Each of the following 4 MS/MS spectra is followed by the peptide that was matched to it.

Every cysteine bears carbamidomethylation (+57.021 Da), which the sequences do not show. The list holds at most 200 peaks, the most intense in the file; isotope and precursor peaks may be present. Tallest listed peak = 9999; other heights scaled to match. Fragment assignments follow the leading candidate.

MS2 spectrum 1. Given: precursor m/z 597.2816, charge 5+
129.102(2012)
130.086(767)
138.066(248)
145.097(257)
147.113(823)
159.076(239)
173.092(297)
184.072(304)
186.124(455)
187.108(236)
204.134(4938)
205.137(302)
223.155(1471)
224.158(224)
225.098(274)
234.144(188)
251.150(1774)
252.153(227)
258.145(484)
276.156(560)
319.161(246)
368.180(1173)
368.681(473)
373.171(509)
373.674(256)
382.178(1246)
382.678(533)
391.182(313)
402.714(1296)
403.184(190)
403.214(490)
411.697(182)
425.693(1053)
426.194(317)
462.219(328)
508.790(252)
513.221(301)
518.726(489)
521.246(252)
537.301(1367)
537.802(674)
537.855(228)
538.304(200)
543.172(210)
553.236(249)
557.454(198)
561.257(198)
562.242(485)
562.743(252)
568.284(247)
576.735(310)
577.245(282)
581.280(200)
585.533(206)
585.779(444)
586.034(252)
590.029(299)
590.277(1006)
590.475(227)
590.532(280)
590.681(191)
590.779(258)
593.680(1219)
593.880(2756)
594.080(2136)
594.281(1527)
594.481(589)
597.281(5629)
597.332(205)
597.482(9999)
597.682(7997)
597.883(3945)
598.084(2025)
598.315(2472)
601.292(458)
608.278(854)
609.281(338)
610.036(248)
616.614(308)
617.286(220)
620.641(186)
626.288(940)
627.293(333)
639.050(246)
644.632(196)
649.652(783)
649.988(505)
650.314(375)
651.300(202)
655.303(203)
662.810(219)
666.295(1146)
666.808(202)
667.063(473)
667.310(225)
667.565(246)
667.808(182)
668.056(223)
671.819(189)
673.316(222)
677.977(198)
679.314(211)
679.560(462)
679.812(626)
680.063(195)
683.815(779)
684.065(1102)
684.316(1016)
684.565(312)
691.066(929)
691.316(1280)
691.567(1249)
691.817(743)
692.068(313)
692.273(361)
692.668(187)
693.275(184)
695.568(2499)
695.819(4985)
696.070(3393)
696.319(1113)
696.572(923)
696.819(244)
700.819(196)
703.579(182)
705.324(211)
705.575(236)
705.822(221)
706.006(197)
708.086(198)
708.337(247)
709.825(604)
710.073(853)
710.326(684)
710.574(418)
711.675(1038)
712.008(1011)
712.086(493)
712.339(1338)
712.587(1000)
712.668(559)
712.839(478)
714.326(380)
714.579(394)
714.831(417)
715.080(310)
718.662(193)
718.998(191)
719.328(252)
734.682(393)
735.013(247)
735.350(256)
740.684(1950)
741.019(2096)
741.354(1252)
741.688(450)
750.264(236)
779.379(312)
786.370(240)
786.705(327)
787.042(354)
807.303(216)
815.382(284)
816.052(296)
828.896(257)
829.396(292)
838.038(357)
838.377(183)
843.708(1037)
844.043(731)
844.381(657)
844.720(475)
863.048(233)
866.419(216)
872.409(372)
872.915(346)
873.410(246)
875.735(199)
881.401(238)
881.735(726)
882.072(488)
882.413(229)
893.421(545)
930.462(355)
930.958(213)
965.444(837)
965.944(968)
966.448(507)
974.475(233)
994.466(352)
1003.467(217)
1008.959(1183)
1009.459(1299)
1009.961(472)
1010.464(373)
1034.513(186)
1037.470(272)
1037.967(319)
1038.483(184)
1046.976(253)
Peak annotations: 129.10 (y(1)-H2O); 130.09 (y(1)-NH3); 147.11 (y(1)); 186.12 (y(2)-H2O); 187.11 (y(2)-NH3); 204.13 (y(2)); 205.14 (y(2) 13C); 223.16 (a(2)); 224.16 (a(2) 13C); 251.15 (b(2)); 252.15 (b(2) 13C); 319.16 (y(3)); 373.17 (b(7)-H2O++); 373.67 (b(7)-H2O++ 13C); 382.18 (b(7)++); 382.68 (b(7)++ 13C); 402.71 (y(7)++); 403.21 (y(7)++ 13C); 425.69 (b(8)++); 426.19 (b(8)++ 13C); 518.73 (b(10)++); 521.25 (b(5)-H2O); 553.24 (b(11)-H2O++); 562.24 (b(11)++); 562.74 (b(11)++ 13C); 568.28 (y(10)++); 593.68 (precursor-H2O^5); 593.88 (precursor-NH3^5); 594.08 (precursor-NH3^5 13C); 594.28 (precursor-NH3^5 13C2); 594.48 (precursor-NH3^5 13C3); 597.28 (precursor^5); 597.48 (precursor^5 13C); 597.68 (precursor^5 13C2); 597.88 (precursor^5 13C3); 608.28 (b(6)-H2O); 609.28 (b(6)-H2O 13C); 616.61 (b(18)+++); 620.64 (y(17)+++); 626.29 (b(6)); 627.29 (b(6) 13C); 649.65 (y(18)+++); 649.99 (y(18)+++ 13C); 651.30 (b(13)-H2O++); 692.67 (y(19)+++); 711.68 (y(20)+++); 712.01 (y(20)+++ 13C); 712.34 (y(20)+++ 13C2); 712.67 (y(20)+++ 13C3); 740.68 (y(21)+++); 741.02 (y(21)+++ 13C); 741.35 (y(21)+++ 13C2); 741.69 (y(21)+++ 13C3); 786.37 (y(22)+++); 786.71 (y(22)+++ 13C); 787.04 (y(22)+++ 13C2); 815.38 (y(23)+++); 930.46 (y(17)++); 930.96 (y(17)++ 13C); 1034.51 (y(9))
Putative peptide: HLNSSSHSGESPVREGGETTETRVEDGK 90%
PTMs: none | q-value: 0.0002 | Protein's organism: Trichoplusia ni

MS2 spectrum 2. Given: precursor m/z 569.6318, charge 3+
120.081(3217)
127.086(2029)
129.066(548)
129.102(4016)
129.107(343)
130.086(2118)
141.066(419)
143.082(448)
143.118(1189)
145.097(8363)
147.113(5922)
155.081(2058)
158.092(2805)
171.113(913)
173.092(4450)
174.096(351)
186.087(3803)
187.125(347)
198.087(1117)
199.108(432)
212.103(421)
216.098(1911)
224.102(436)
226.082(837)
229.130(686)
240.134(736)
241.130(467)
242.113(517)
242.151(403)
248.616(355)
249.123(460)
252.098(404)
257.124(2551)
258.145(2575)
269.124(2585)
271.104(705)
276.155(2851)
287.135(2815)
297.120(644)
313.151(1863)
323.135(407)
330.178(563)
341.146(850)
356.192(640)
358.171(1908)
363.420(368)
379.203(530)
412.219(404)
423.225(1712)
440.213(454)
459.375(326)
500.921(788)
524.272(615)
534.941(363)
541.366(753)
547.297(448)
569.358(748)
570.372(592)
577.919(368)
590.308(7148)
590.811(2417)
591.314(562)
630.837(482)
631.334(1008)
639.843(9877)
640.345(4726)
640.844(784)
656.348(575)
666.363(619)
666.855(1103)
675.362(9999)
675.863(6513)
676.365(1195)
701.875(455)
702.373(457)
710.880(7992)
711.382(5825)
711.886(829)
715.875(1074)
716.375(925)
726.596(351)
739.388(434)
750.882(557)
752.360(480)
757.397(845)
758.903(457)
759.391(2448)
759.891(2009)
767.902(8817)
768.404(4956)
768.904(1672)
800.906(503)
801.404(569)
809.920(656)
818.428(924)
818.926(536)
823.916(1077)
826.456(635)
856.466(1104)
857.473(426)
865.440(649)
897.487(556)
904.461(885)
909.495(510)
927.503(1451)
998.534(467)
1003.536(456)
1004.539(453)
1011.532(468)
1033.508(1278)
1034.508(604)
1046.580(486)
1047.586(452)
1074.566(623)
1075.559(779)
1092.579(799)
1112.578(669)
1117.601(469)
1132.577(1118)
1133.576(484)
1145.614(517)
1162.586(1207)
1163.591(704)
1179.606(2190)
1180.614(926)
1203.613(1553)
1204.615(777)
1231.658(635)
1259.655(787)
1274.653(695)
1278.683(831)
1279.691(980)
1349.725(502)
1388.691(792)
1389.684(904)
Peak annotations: 120.08 (Imm-F); 129.10 (y(1)-H2O); 130.09 (y(1)-NH3); 143.08 (internal AA); 143.12 (internal AV-CO); 145.10 (a(2)); 147.11 (y(1)); 155.08 (b(2)-H2O); 158.09 (internal NA-CO); 171.11 (internal AV); 173.09 (b(2)); 174.10 (b(2) 13C); 186.09 (internal NA); 198.09 (internal TN-H2O); 216.10 (internal TN); 242.15 (internal AAV); 249.12 (internal TF); 257.12 (internal NAA); 258.15 (y(2)-H2O); 269.12 (b(3)-H2O); 276.16 (y(2)); 287.14 (b(3)); 330.18 (a(4)); 341.15 (b(4)-NH3); 356.19 (internal NAAV); 358.17 (b(4)); 423.23 (y(3)); 524.27 (y(4)); 590.31 (y(10)++); 590.81 (y(10)++ 13C); 591.31 (y(10)++ 13C2); 630.84 (y(11)-H2O++); 631.33 (y(11)-NH3++); 639.84 (y(11)++); 640.35 (y(11)++ 13C); 640.84 (y(11)++ 13C2); 666.36 (y(12)-H2O++); 666.86 (y(12)-NH3++); 675.36 (y(12)++); 675.86 (y(12)++ 13C); 676.37 (y(12)++ 13C2); 701.88 (y(13)-H2O++); 702.37 (y(13)-NH3++); 710.88 (y(13)++); 711.38 (y(13)++ 13C); 711.89 (y(13)++ 13C2); 752.36 (y(6)); 758.90 (y(14)-H2O++); 759.39 (y(14)-NH3++); 759.89 (y(14)-NH3++ 13C); 767.90 (y(14)++); 768.40 (y(14)++ 13C); 768.90 (y(14)++ 13C2); 809.92 (y(15)-NH3++); 818.43 (y(15)++); 818.93 (y(15)++ 13C); 865.44 (y(7)); 1003.54 (y(8)-H2O); 1004.54 (y(8)-H2O 13C); 1074.57 (y(9)-H2O); 1075.56 (y(9)-NH3); 1092.58 (y(9)); 1162.59 (y(10)-NH3); 1163.59 (y(10)-NH3 13C); 1179.61 (y(10)); 1180.61 (y(10) 13C); 1278.68 (y(11)); 1279.69 (y(11) 13C); 1349.73 (y(12))
Putative peptide: ATNAAVSARLNNTFEK 99%
PTMs: none | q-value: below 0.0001 | Protein's organism: Trichoplusia ni

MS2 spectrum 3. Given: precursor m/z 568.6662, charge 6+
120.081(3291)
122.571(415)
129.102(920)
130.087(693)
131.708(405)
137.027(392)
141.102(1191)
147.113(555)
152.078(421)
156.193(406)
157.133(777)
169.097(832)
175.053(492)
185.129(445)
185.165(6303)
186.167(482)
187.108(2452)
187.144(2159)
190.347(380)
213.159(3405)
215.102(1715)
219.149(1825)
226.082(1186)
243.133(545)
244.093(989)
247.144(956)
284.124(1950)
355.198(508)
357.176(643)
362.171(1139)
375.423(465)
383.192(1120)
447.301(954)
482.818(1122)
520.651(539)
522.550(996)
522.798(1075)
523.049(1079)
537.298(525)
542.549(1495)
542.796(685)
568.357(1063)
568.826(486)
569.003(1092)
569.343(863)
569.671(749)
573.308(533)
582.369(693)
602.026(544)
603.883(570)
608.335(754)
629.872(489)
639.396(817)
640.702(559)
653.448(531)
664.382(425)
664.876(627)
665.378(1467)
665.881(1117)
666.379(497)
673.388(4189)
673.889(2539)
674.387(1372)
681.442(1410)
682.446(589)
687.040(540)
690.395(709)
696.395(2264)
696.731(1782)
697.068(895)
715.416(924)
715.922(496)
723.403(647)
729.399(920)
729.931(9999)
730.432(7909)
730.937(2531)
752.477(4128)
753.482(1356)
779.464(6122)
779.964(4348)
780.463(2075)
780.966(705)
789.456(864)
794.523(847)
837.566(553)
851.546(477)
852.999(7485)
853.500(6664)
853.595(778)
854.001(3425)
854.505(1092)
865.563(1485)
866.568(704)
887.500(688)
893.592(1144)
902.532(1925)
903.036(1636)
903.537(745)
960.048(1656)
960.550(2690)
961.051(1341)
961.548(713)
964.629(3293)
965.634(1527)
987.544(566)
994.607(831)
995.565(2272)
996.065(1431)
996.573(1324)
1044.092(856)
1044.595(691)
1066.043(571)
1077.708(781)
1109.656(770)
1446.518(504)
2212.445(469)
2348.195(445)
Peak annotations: 120.08 (Imm-F); 129.10 (y(1)-H2O); 130.09 (y(1)-NH3); 141.10 (internal PA-CO); 147.11 (y(1)); 157.13 (internal LA-CO); 169.10 (internal PA); 185.13 (internal LA); 185.17 (a(2)); 186.17 (a(2) 13C); 187.11 (internal DV-CO); 213.16 (b(2)); 215.10 (internal DV); 219.15 (internal VF-CO); 226.08 (internal EN-H2O); 243.13 (internal IE); 244.09 (internal EN); 247.14 (internal VF); 284.12 (internal PAD); 357.18 (internal IEN); 362.17 (internal DVF); 383.19 (internal PADV); 447.30 (b(9)++); 482.82 (b(10)++); 602.03 (y(16)+++); 603.88 (b(12)++); 629.87 (y(11)++); 664.38 (y(12)-H2O++); 664.88 (y(12)-NH3++); 673.39 (y(12)++); 673.89 (y(12)++ 13C); 674.39 (y(12)++ 13C2); 696.40 (y(19)+++); 696.73 (y(19)+++ 13C); 697.07 (y(19)+++ 13C2); 729.93 (y(13)++); 730.43 (y(13)++ 13C); 730.94 (y(13)++ 13C2); 779.46 (y(14)++); 779.96 (y(14)++ 13C); 780.46 (y(14)++ 13C2); 780.97 (y(14)++ 13C3); 794.52 (b(8)); 853.00 (y(15)++); 853.50 (y(15)++ 13C); 854.00 (y(15)++ 13C2); 854.51 (y(15)++ 13C3); 893.59 (b(9)); 902.53 (y(16)++); 903.04 (y(16)++ 13C); 903.54 (y(16)++ 13C2); 960.05 (y(17)++); 960.55 (y(17)++ 13C); 961.05 (y(17)++ 13C2); 961.55 (y(17)++ 13C3); 964.63 (b(10)); 965.63 (b(10) 13C); 995.57 (y(18)++); 996.07 (y(18)++ 13C); 996.57 (y(18)++ 13C2); 1044.09 (y(19)++); 1044.60 (y(19)++ 13C); 1077.71 (b(11))
Putative peptide: LVLAARAVVAIENPADVFVISSRPFGQRAVLK 99%
PTMs: none | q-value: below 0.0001 | Protein's organism: Trichoplusia ni

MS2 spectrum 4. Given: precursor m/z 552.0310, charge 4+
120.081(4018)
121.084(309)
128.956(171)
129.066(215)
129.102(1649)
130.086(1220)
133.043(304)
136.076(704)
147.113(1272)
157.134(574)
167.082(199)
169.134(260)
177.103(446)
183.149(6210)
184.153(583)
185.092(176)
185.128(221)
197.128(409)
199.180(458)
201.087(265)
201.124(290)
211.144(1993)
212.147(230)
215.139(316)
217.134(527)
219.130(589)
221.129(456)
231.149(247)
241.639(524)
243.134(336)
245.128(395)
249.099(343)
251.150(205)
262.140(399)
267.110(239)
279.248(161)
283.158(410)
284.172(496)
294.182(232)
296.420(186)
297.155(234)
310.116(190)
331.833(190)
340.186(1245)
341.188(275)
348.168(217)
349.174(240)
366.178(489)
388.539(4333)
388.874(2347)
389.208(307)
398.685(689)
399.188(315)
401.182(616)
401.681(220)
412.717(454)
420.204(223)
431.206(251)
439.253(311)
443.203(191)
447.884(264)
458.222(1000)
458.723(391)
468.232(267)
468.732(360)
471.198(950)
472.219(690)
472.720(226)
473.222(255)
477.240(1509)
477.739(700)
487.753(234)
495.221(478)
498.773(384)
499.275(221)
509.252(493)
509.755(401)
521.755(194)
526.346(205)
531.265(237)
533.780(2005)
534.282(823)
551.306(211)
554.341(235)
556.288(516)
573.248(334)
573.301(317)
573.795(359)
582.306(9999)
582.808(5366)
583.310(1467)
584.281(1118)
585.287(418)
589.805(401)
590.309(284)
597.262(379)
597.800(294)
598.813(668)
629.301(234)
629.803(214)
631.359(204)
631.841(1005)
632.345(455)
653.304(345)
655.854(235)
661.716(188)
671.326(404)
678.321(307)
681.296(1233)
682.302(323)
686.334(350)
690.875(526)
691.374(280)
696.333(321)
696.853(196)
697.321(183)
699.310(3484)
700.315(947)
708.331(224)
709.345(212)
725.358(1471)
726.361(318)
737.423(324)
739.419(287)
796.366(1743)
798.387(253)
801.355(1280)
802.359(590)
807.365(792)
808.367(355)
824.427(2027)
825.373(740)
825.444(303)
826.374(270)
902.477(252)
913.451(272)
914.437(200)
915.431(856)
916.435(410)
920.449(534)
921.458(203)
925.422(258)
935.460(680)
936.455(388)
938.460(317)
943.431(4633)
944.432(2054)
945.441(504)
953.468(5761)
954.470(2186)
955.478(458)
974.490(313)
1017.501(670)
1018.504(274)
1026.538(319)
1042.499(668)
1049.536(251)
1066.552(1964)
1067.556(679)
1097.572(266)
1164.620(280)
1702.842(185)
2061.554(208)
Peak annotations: 120.08 (Imm-F); 121.08 (Imm-F 13C); 129.10 (y(1)-H2O); 130.09 (y(1)-NH3); 136.08 (Imm-Y); 147.11 (y(1)); 169.13 (internal VP-CO); 177.10 (a(2)); 183.15 (internal PI-CO); 184.15 (internal PI-CO 13C); 197.13 (internal VP); 211.14 (internal PI); 212.15 (internal PI 13C); 215.14 (internal IE-CO); 217.13 (internal PF-CO); 243.13 (internal IE); 245.13 (internal PF); 249.10 (internal EH-H2O); 251.15 (internal HL); 262.14 (y(2)); 267.11 (internal EH); 340.19 (internal PIE); 341.19 (internal PIE 13C); 349.17 (y(3)); 366.18 (internal HLD); 388.54 (y(10)+++); 388.87 (y(10)+++ 13C); 389.21 (y(10)+++ 13C2); 398.69 (b(7)++); 399.19 (b(7)++ 13C); 412.72 (y(7)++); 439.25 (internal VPIE); 443.20 (a(4)); 468.23 (y(8)-H2O++); 471.20 (b(4)); 472.22 (b(8)++); 472.72 (b(8)++ 13C); 473.22 (b(8)++ 13C2); 477.24 (y(8)++); 477.74 (y(8)++ 13C); 495.22 (internal EHLD); 521.76 (b(9)++); 533.78 (y(9)++); 534.28 (y(9)++ 13C); 556.29 (a(5)); 573.30 (y(10)-H2O++); 573.80 (y(10)-NH3++); 582.31 (y(10)++); 582.81 (y(10)++ 13C); 583.31 (y(10)++ 13C2); 584.28 (b(5)); 585.29 (b(5) 13C); 631.84 (y(11)++); 632.35 (y(11)++ 13C); 681.30 (b(6)-H2O); 682.30 (b(6)-H2O 13C); 699.31 (b(6)); 700.32 (b(6) 13C); 708.33 (y(6)-NH3); 725.36 (y(6)); 726.36 (y(6) 13C); 796.37 (b(7)); 824.43 (y(7)); 915.43 (a(8)); 916.44 (a(8) 13C); 920.45 (b(16)-NH3++); 925.42 (b(8)-H2O); 935.46 (y(8)-H2O); 943.43 (b(8)); 944.43 (b(8) 13C); 945.44 (b(8) 13C2); 953.47 (y(8)); 954.47 (y(8) 13C); 955.48 (y(8) 13C2); 1042.50 (b(9)); 1049.54 (y(9)-NH3); 1066.55 (y(9)); 1067.56 (y(9) 13C)
Putative peptide: GFEHLDPFVPIEVGRYSDK 99%
PTMs: none | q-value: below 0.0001 | Protein's organism: Trichoplusia ni

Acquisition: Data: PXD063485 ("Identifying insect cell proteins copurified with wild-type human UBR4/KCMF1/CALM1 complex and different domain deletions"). The sample was sourced from Trichoplusia ni. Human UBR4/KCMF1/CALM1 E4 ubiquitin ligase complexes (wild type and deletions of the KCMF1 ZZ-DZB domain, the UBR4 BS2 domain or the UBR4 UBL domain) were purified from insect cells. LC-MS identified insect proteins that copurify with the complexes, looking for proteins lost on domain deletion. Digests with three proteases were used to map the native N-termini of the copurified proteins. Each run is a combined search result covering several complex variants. Conditions of this sample: strain: High Five cells; material: purified recombinant human UBR4/KCMF1/CALM1 complex with copurified insect proteins; extract: HisTrap affinity and size-exclusion purification. Protein cleavage by trypsin. Instrument: Orbitrap Exploris 480, HCD.